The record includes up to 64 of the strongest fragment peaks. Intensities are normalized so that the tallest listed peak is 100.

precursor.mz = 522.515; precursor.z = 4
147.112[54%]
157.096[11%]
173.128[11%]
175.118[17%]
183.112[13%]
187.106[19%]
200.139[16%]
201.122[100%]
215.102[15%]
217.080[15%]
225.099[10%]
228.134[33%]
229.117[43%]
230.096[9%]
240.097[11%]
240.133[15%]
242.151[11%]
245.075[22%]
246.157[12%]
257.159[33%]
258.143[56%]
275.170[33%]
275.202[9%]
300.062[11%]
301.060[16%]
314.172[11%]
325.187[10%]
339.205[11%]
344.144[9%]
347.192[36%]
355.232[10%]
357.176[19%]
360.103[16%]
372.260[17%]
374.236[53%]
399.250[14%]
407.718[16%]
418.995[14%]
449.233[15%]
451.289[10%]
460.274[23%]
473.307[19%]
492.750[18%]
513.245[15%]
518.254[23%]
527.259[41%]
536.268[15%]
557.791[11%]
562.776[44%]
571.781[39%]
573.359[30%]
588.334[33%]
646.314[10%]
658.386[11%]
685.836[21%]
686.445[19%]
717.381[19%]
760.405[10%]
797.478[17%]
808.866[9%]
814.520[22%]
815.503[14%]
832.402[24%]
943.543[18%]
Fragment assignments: {"y1 +K": 147.112, "y2 +Q": 275.170, "y3 +V": 374.236, "y4 +V": 473.307, "y5 +D": 588.334, "y6 +E": 717.381, "y7 +D": 832.402, "b8": 760.405, "b9++ +H": 449.233, "b10++ +S": 492.750, "b11++ +S": 536.268, "b12++ +A": 571.781, "b14++ +LD": 685.836, "y2-H2O": 257.159, "y2-NH3": 258.143, "b11-H2O++": 527.259, "b12-H2O++": 562.776, "precursor-NH3++++": 518.254, "internal-DVV": 314.172, "internal-EDV": 344.144, "internal-DED": 360.103}
Interpretation: KMGVSVASHSSALDEDVVQK
Confidence: 99%
Next best: nothing close
Mods: none
Explained intensity: 43%
Cleavages seen: 12 of 19
Source protein: Translation initiation factor IF-2 (infB, A0A0K2GJQ7)
Protein's organism: Nitrospira moscoviensis
Precursor neutral mass: 2086.031 Da

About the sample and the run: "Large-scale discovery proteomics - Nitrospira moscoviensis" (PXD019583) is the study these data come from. The sample originates from Nitrospira moscoviensis. Sample conditions: run type: fraction series; strain: M-1; genome: NZ_CP011801.1; material: cells; medium: NOB mineral salts medium with nitrite; setting: membrane bioreactor, steady state; extract: soluble protein fraction, high pH reversed-phase fractionated; fraction: high pH fraction 3. The protease used was trypsin. Run on Q Exactive.